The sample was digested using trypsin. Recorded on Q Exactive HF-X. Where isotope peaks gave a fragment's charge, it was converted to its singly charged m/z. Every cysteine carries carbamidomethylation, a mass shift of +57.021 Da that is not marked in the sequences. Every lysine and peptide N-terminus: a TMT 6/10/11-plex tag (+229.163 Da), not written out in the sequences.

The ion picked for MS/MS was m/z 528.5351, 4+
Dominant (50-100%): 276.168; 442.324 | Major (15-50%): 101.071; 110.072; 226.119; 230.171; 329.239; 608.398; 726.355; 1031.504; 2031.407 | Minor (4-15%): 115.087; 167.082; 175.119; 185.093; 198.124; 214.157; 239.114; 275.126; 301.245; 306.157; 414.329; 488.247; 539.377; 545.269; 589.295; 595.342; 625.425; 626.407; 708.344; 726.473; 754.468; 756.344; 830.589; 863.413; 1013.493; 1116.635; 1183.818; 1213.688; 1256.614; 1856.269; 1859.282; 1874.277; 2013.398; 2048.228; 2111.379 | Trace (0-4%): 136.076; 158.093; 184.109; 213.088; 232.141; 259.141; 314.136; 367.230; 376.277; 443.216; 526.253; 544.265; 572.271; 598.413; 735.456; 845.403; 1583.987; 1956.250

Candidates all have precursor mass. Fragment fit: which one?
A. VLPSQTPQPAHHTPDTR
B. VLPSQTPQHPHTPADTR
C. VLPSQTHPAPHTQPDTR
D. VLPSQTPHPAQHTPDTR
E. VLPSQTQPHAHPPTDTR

Chosen: A (VLPSQTPQPAHHTPDTR). How many b and y ions match? 13 for A, 9 for B, 9 for C, 11 for D and 10 for E.

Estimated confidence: almost certain, 99%
What each peak is: 101.071 (immonium Q); 110.072 (immonium H); 158.093 (y_1-17); 167.082 (internal PS-18); 175.119 (y_1); 185.093 (internal PS); 198.124 (internal PQ-28); 213.088 (internal PD); 226.119 (internal PQ); 230.171 (cleaved tag); 239.114 (internal HT); 259.141 (y_2-17); 275.126 (internal HH); 276.168 (y_2); 301.245 (a_1); 306.157 (internal PAH); 314.136 (internal TPD); 329.239 (b_1); 414.329 (a_2); 442.324 (b_2); 443.216 (internal PAHH); 488.247 (y_4); 539.377 (b_3); 544.265 (internal PAHHT); 572.271 (y_5-17); 589.295 (y_5); 598.413 (a_4); 608.398 (b_4-18); 626.407 (b_4); 708.344 (y_6-18); 726.355 (y_6); 726.473 (a_5); 754.468 (b_5); 845.403 (y_7-18); 863.413 (y_7); 1013.493 (y_9-18); 1031.504 (y_9); 1256.614 (y_11)